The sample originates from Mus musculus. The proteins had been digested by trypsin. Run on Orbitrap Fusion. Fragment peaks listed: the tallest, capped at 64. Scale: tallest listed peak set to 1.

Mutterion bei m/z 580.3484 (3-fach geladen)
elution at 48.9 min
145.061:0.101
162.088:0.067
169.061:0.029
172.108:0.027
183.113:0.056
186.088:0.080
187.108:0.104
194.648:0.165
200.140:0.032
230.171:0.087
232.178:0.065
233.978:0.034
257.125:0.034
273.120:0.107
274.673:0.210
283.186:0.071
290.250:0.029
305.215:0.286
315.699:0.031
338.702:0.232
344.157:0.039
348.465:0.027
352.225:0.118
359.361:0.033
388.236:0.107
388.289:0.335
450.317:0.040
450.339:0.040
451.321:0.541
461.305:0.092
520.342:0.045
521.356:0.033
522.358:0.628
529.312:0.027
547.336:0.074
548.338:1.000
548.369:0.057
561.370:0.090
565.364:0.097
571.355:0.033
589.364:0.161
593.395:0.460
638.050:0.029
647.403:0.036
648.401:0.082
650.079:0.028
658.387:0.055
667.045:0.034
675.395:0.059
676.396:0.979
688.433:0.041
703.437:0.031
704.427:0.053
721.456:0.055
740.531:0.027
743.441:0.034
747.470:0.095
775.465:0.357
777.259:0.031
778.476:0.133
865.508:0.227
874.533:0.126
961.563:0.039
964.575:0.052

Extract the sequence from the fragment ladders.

A precursor at m/z 580.3484 with charge 3+ means a neutral mass of 1738.023 Da.

Starting from water plus a proton (19.018), the y series reads from the C-terminus:
y1 451.321: +432.303 = K(+304.21)
y2 522.358: +71.037 = A
y3 593.395: +71.037 = A
y4 721.456: +128.061 = Q
y5 778.476: +57.020 = G
y6 865.508: +87.032 = S
y7 964.575: +99.067 = V
The whole peptide (MH+) lies 774.46 above the last y ion, matching residues not identified by this step

b fragments, read from the N-terminus, starting with one proton (1.007):
b2 548.338: +547.331 = maybe D + K(+304.21); order not shown
b3 676.396: +128.058 = Q
b4 775.465: +99.069 = V
b5 874.533: +99.068 = V
b6 961.563: +87.030 = S

Result: [547.331]QVVSGQAAK[+304.2071], incomplete where a mass is shown.

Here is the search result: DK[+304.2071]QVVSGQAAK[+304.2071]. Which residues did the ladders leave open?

- DK[+304.2071]: calculated 547.329, observed 547.331
Its calculated mass is 1738.023 Da, and the precursor gives 1738.023.

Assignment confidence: very high, 99%
Peak labels:
548.34: b2
676.40: b3
522.36: y2
451.32: y1
593.40: y3
775.47: b4
305.22: tag ion
338.70: b3^2+
865.51: y6
274.67: b2^2+
778.48: y5
874.53: b5
388.24: b4^2+
273.12: internal SGQ
187.11: internal VS
145.06: internal SG
747.47: a4
561.37: internal K[+304.2071]Q
648.40: a3
186.09: internal GQ
721.46: y4
658.39: b3-H2O
704.43: y4-NH3
964.58: y7
520.34: a2
344.16: internal SGQA
961.56: b6
257.13: internal GQA